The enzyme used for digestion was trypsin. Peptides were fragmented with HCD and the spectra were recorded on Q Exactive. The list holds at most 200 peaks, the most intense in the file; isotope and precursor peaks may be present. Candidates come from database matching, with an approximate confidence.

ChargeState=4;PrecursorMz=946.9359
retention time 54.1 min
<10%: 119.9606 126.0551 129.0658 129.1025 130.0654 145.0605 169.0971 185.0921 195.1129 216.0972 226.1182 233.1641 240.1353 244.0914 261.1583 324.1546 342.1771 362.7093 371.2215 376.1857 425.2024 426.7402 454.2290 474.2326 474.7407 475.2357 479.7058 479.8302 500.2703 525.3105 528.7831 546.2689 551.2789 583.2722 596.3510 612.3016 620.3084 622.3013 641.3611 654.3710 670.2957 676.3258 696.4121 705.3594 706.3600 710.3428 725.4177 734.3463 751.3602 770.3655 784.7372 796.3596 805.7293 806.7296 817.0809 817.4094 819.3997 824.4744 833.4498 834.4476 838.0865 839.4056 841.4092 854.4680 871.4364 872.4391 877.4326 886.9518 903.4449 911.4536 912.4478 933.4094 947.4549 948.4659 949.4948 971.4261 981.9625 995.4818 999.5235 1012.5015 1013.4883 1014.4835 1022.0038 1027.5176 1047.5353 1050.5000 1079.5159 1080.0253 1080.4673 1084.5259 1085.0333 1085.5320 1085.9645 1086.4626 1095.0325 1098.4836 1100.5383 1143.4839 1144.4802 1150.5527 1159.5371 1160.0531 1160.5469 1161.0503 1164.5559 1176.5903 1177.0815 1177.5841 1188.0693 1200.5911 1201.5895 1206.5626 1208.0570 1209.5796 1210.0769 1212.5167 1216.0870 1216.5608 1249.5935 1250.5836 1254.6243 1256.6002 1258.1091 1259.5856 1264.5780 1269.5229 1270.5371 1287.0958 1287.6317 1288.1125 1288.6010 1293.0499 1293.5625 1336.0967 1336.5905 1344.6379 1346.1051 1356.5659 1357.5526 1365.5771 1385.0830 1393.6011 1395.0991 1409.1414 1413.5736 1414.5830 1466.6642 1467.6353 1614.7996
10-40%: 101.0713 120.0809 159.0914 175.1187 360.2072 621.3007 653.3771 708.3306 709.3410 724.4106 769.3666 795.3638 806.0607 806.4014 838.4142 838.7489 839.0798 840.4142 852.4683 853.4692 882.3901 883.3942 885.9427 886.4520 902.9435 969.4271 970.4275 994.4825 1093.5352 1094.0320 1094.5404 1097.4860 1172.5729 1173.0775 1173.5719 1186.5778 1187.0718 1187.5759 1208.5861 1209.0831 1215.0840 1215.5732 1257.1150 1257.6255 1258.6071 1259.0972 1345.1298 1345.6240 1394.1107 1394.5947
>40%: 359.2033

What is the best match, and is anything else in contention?
1. RPASLAGAQFGGSGLEDRPSSGSWGSGDQSSSSFDPSR	99%

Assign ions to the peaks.
175.12 (y1+) | 359.20 (y3+) | 474.23 (y4+) | 621.30 (y5+) | 708.33 (y6+) | 795.36 (y7+) | 882.39 (y8+) | 969.43 (y9+) | 1097.49 (y10+) | 1212.52 (y11+) | 1269.52 (y12+) | 1356.57 (y13+) | 1413.57 (y14+) | 1085.96 (y21++) | 1143.48 (y22++) | 1293.05 (y25++) | 1393.60 (y28++) | 525.31 (b5+) | 596.35 (b6+) | 653.38 (b7+) | 724.41 (b8+) | 362.71 (b8++) | 852.47 (b9+) | 426.74 (b9++) | 999.52 (b10+) | 500.27 (b10++) | 528.78 (b11++) | 1200.59 (b13+) | 1614.80 (b17+) | 885.94 (b18++) | 1093.54 (b23++) | 1186.58 (b24++) | 1215.08 (b25++) | 1287.10 (b27++) | 1344.64 (b28++) | 342.18 (y3-NH3+) | 1080.47 (y10-NH3+) | 1385.08 (y28-NH3++) | 620.31 (b14-H2O++) | 877.43 (b18-NH3++) | 1012.50 (b21-H2O++) | 1084.53 (b23-H2O++) | 1177.58 (b24-H2O++) | 1206.56 (b25-NH3++) | 1249.59 (b26-H2O++) | 1336.10 (b28-NH3++) | 696.41 (a8+) | 824.47 (a9+) | 129.07 (int(AG)) | 145.06 (int(GS)) | 169.10 (int(PA)) | 185.09 (int(PS)) | 216.10 (int(QS)) | 244.09 (int(DQ)) | 101.07 (immonium Q) | 120.08 (immonium F) | 159.09 (immonium W) | 360.21 (y3+ 13C) | 475.24 (y4+ 13C) | 622.30 (y5+ 13C) | 725.42 (b8+ 13C) | 853.47 (b9+ 13C) | 854.47 (b9+ 13C2) | 883.39 (y8+ 13C) | 886.45 (b18++ 13C) | 886.95 (b18++ 13C2) | 970.43 (y9+ 13C) | 971.43 (y9+ 13C2) | 1085.03 (b23-H2O++ 13C) | 1085.53 (b23-H2O++ 13C2) | 1086.46 (y21++ 13C) | 1094.03 (b23++ 13C) | 1094.54 (b23++ 13C2) | 1095.03 (b23++ 13C3) | 1098.48 (y10+ 13C) | 1187.07 (b24++ 13C) | 1187.58 (b24++ 13C2) | 1188.07 (b24++ 13C3) | 1201.59 (b13+ 13C) | 1270.54 (y12+ 13C) | 1293.56 (y25++ 13C) | 1336.59 (b28-NH3++ 13C) | 1345.13 (b28++ 13C) | 1345.62 (b28++ 13C2) | 1394.11 (y28++ 13C) | 1414.58 (y14+ 13C)

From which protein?
Transcription factor E2-alpha (TCF3, P15923), residues 36 to 73.

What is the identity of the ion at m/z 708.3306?
The peak at m/z 708.3306 belongs to y6+, i.e. the last 6 residues (SFDPSR), charge 1+.

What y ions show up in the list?
y1, y3, y4, y5, y6, y7, y8, y9, y10, y11, y12, y13, y14, y21, y22, y25 and y28.